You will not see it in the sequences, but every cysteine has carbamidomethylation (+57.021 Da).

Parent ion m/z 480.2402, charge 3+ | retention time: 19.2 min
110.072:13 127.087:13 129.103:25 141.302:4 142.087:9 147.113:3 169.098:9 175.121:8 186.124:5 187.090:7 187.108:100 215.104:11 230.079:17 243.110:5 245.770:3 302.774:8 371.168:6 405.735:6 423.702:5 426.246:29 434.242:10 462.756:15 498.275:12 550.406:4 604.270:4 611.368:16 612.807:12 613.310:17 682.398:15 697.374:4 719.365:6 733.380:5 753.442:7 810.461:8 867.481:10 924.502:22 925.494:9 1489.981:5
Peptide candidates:
1. DVGGDAGGGAAGKPGPR - 99%
PTMs: none
Molecular formula: C58H95N21O22
Theoretical neutral mass: 1437.6961 Da
Precursor mass error: +1.9 ppm
Share of listed intensity explained: 70%
Bond coverage: 10 of 16
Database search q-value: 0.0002
Stretches of unproven order: D1-V2, G3-D5, G12-K13, P14-P16
What each peak is: y1 at 175.121, y4 at 426.246, y6 at 611.368, y7 at 682.398, y8 at 753.442, y9 at 810.461, y9^2+ at 405.735, y10 at 867.481, y10^2+ at 434.242, y11 at 924.502, y11^2+ at 462.756, y12^2+ at 498.275, y15^2+ at 612.807, b2 at 215.104, a2 at 187.108, GK internal at 186.124, GGD internal at 230.079, AGGG internal at 243.110, y15^2+ isotope at 613.310

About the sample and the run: Species listed for the study: Mus musculus and Rattus norvegicus. The sample was digested using trypsin. Frag. method: HCD.